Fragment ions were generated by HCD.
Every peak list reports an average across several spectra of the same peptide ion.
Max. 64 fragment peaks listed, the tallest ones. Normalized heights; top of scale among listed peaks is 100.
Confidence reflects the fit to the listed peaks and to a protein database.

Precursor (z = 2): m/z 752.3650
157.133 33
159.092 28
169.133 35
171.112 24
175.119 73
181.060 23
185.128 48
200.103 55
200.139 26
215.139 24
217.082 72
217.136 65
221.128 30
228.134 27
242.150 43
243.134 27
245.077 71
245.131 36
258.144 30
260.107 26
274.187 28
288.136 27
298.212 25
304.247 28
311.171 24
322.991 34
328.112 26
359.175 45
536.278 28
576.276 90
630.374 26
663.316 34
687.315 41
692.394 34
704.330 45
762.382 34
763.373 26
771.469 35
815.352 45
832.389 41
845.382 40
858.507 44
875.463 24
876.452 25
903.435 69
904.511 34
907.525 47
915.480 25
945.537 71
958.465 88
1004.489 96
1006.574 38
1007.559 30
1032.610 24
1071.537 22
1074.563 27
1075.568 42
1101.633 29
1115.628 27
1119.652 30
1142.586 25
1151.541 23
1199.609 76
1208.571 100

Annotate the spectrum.
576.276 y(5), 704.330 y(6) +Q, 832.389 y(7) +Q, 903.435 y(8) +A, 1004.489 y(9) +T, 1151.541 y(10) +F, 1208.571 y(11) +G, 258.144 y(2)-H2O, 687.315 y(6)-NH3, 815.352 y(7)-NH3, 242.150 int. ALG, 159.092 immonium W

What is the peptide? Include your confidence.
Q(pyro)ALGFTAQQGGWEK
Assignment confidence: almost certain

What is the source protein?
PanD regulatory factor (panZ, P37613), residues 113 to 126.